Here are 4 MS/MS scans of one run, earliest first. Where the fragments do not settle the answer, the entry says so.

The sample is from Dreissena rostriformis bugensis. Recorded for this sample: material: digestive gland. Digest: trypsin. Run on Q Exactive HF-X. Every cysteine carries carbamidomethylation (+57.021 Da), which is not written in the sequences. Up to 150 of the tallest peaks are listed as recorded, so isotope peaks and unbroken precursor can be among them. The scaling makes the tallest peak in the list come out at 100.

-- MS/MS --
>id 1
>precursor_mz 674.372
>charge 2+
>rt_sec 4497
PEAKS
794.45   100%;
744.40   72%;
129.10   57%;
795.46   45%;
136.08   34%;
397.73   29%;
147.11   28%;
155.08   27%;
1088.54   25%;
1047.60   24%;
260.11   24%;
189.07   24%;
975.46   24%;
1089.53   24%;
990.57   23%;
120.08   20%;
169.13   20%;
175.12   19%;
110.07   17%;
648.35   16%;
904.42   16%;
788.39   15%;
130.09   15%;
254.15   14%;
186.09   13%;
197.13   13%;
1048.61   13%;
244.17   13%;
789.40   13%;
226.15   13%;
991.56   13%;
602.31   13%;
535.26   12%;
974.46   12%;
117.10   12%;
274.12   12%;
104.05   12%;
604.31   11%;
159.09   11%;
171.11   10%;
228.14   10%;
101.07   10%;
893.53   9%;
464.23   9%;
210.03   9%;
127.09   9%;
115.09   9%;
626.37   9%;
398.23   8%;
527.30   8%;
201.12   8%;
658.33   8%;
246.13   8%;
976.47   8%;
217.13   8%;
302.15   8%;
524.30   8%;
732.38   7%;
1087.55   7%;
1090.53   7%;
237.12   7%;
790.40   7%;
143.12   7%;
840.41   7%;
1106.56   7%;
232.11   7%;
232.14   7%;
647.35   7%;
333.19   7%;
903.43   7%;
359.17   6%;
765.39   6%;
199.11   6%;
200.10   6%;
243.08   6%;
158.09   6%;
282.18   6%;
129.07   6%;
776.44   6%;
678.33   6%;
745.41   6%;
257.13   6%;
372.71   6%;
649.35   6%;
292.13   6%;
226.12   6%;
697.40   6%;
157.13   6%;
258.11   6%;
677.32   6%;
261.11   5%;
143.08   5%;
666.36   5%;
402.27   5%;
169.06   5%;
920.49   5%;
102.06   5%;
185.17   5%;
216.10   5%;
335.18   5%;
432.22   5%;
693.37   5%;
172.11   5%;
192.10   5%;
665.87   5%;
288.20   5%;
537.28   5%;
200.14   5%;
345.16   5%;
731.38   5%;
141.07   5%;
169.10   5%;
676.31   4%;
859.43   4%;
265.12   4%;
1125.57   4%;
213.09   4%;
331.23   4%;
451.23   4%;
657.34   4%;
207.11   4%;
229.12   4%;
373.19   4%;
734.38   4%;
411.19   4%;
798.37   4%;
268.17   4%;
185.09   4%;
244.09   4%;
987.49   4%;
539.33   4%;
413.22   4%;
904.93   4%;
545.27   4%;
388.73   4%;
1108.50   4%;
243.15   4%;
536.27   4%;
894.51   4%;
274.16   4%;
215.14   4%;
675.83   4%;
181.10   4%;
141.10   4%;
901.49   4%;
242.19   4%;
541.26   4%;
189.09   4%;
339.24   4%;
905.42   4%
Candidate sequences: none found

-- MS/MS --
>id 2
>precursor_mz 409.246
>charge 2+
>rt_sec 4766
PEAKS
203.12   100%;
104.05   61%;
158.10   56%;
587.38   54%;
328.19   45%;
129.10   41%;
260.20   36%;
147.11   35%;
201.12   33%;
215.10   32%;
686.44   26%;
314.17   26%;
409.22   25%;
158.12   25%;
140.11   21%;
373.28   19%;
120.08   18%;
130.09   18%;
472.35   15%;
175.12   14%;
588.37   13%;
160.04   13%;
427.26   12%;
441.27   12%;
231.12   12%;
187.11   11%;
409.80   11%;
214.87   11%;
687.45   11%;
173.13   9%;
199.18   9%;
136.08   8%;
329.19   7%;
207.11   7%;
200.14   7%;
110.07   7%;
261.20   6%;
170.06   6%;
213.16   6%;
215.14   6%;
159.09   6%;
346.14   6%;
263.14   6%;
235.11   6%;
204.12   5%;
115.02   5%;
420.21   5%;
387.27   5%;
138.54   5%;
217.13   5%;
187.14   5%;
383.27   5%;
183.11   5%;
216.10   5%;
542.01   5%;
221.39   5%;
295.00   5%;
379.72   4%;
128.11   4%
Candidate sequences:
* MVDVLLK: fairly confident, 95%
Peak identities: a2 at 203.12, immonium M at 104.05, y5 at 587.38, internal DVL at 328.19, y1-18 at 129.10, y2 at 260.20, y1 at 147.11, internal VD at 215.10, y6 at 686.44, internal VDV at 314.17, y3 at 373.28, y1-17 at 130.09, y4 at 472.35, internal VDVL at 427.26, internal DVLL at 441.27, b2 at 231.12, internal VD-28 at 187.11, y6 13C at 687.45, internal DVL 13C at 329.19, y2 13C at 261.20, internal VL at 213.16, b3 at 346.14, a2 13C at 204.12

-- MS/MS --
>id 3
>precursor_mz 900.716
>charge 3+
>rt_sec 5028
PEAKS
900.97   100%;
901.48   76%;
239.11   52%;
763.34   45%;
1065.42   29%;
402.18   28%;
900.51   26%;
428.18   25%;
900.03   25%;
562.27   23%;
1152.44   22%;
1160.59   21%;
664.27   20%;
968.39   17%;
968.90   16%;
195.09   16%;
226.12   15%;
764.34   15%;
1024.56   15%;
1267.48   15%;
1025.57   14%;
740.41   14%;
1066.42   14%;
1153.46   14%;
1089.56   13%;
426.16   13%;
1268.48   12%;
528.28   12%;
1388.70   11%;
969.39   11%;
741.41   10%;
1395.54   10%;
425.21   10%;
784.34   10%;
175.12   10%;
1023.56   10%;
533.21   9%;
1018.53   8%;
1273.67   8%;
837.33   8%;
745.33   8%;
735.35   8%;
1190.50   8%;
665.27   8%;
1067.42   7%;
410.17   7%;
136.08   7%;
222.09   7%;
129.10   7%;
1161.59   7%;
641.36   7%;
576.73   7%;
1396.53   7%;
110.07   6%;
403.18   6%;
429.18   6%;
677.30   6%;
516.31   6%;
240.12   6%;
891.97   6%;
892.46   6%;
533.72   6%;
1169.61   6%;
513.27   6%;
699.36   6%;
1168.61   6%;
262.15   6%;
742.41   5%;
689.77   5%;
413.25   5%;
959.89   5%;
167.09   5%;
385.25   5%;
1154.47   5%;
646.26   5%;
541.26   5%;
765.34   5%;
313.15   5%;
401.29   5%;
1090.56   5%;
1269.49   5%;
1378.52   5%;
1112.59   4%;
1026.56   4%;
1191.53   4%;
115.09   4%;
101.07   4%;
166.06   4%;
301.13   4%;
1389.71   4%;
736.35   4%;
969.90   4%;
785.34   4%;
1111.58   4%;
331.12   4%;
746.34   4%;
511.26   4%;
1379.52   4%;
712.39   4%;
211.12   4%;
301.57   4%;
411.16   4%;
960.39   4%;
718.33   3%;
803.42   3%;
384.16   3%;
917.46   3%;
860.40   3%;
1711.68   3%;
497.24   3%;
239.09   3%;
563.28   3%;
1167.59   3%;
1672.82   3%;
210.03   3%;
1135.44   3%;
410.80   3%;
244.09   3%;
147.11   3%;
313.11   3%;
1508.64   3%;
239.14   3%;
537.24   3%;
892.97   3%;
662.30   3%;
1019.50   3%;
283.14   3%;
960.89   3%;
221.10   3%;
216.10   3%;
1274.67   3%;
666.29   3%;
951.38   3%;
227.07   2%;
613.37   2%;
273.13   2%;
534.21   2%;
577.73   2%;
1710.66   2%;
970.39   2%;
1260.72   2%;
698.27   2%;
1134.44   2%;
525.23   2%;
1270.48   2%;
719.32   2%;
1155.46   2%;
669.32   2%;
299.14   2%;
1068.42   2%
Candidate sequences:
* THYFDVP(ox)QSDVQDSPMCDHYSR: fairly confident, 90%
Peak identities: b2 at 239.11, b6 at 763.34, y8 at 1065.42, b3 at 402.18, internal QDSP at 428.18, y4 at 562.27, y9 at 1152.44, b5 at 664.27, b6 13C at 764.34, y10 at 1267.48, y8 13C at 1066.42, y9 13C at 1153.46, y10 13C at 1268.48, y11 at 1395.54, y3 at 425.21, y1 at 175.12, y8^2 at 533.21, y6 at 837.33, b6-18 at 745.33, a6 at 735.35, b5 13C at 665.27, y8 13C2 at 1067.42, y6-18^2 at 410.17, immonium Y at 136.08, y9^2 at 576.73, y11 13C at 1396.53, immonium H at 110.07, b3 13C at 403.18, internal QDSP 13C at 429.18, y5 at 677.30, b2 13C at 240.12, y8^2 13C at 533.72, y2 at 262.15, y11-17^2 at 689.77, y9 13C2 at 1154.47, b5-18 at 646.26, b6 13C2 at 765.34, y10 13C2 at 1269.49, y11-17 at 1378.52, immonium Q at 101.07, internal HY at 301.13, a6 13C at 736.35, internal QSD at 331.12, b6-18 13C at 746.34, y11-17 13C at 1379.52, a2 at 211.12, y4 13C at 563.28, y9-18 13C at 1135.44, internal QD at 244.09, internal QSD-18 at 313.11, b2-18 at 221.10, internal QS at 216.10, internal HY-28 at 273.13, y11^2 at 698.27, y9-18 at 1134.44, y10 13C3 at 1270.48, y9 13C3 at 1155.46, y8 13C3 at 1068.42

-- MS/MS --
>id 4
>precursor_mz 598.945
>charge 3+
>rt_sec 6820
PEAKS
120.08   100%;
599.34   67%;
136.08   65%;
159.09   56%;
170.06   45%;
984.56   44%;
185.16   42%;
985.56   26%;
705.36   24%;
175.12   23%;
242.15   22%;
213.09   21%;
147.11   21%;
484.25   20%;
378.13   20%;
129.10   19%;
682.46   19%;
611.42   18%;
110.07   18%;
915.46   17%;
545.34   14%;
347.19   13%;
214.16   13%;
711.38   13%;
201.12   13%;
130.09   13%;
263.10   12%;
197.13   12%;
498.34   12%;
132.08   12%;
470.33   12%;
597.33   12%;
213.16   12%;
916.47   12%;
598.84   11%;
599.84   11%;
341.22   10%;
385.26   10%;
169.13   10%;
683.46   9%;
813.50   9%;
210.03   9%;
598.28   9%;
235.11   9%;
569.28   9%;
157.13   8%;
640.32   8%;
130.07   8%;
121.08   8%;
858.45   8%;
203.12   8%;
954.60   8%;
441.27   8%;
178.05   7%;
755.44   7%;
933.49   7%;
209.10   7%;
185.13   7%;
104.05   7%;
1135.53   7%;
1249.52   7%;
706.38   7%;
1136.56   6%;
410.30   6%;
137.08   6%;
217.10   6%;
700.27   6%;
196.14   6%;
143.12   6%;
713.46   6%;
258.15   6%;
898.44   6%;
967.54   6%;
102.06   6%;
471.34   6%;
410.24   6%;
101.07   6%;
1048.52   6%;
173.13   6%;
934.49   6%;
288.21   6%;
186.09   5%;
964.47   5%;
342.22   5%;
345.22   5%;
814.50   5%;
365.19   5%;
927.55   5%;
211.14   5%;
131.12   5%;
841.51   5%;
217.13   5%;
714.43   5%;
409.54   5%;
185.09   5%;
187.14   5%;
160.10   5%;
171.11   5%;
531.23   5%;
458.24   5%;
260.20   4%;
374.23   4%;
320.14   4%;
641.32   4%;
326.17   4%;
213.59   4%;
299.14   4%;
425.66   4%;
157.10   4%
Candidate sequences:
* WPDFNGYGFNLHAEK: confident, 98%
Peak identities: immonium F at 120.08, immonium Y at 136.08, immonium W at 159.09, y1 at 147.11, y4 at 484.25, y1-18 at 129.10, immonium H at 110.07, y8 at 915.46, y3 at 347.19, y6 at 711.38, y1-17 at 130.09, y5 at 597.33, y8 13C at 916.47, y2-17^2 at 130.07, immonium F 13C at 121.08, y7 at 858.45, immonium Y 13C at 137.08, b6-17 at 700.27, y2-18 at 258.15, y8-17 at 898.44, immonium E at 102.06, immonium W 13C at 160.10, y8^2 at 458.24
Probable co-eluting peptide: LVGNMALLPLR (2+), giving y1 at 175.12, b2 at 213.16, y2 at 288.21, y3 at 385.26, y4 at 498.34, y5 at 611.42, y6 at 682.46, y7 at 813.50, y8 at 927.55, y9 at 984.56